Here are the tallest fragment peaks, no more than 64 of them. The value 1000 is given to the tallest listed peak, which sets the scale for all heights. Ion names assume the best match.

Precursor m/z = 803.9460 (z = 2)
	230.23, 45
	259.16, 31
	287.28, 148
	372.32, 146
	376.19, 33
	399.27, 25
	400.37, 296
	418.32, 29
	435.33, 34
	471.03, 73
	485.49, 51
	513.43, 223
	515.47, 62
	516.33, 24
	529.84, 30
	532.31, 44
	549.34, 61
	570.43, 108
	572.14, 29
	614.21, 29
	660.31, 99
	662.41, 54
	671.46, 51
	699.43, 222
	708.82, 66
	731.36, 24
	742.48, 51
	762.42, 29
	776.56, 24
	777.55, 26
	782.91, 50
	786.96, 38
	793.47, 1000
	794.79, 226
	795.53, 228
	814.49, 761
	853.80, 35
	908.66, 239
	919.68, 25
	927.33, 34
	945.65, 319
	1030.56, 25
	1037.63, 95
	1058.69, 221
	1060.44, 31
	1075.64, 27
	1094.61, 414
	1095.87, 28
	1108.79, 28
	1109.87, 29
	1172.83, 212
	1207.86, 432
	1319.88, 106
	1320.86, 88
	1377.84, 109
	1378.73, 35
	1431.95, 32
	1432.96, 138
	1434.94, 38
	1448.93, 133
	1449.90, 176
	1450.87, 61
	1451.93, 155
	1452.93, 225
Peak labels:
435.33: y(3) +FLR
549.34: y(4) +N
662.41: y(5) +I
793.47: y(6) +M
908.66: y(7) +D
1037.63: y(8) +E
1094.61: y(9) +G
1207.86: y(10) +L
287.28: b(1) +(tmt)-G
400.37: b(2) +I
513.43: b(3) +L
570.43: b(4) +G
699.43: b(5) +E
814.49: b(6) +D
945.65: b(7) +M
1058.69: b(8) +I
1172.83: b(9) +N
1319.88: b(10) +F
1432.96: b(11) +L
418.32: y(3)-NH3
532.31: y(4)-NH3
776.56: y(6)-NH3
259.16: a(1)
372.32: a(2)
485.49: a(3)
671.46: a(5)
794.79: precursor-H2O^2
Suggested sequence: (tmt)-GILGEDMINFLR (prob. 0.99)
PTMs: a TMT 6/10/11-plex tag on the N-terminus
Elemental formula: C69[13C]4H120N17[15N]O20S
Monoisotopic mass: 1605.8752 Da
Share of listed intensity explained: 71%
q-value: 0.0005
From protein: Nucleolar protein 56 (PAPYR_10545, A0ABQ8UBD6)
Protein positions: 882-893
Organism: Paratrimastix pyriformis
Specificity: one end was not made by the enzyme

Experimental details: Origin (species): Paratrimastix pyriformis. Sample details: material: cells; tmt channels: differential centrifugation subcellular fractions (LOPIT). The protease used was trypsin. Mass spectrometer Orbitrap Fusion, fragmentation CID. Expect fragment mass errors of up to 0.5 m/z.